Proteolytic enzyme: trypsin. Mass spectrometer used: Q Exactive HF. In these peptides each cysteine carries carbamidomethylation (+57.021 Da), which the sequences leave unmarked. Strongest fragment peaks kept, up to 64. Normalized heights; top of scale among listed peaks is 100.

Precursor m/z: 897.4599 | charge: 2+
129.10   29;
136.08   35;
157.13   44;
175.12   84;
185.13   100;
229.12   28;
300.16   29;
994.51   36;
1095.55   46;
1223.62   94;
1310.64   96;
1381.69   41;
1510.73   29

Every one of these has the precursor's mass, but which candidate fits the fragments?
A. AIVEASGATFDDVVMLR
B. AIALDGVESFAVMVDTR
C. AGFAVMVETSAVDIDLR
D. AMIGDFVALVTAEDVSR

A, i.e. AIVEASGATFDDVVMLR. Counting the matched b and y ions gives 8 for A, 3 for B, 1 for C and 1 for D.

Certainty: 0.99
Fragment annotation: 175.12 y1; 994.51 y8; 1095.55 y9; 1223.62 y11; 1310.64 y12; 1381.69 y13; 1510.73 y14; 185.13 b2; 157.13 a2; 229.12 internal VE; 300.16 internal VEA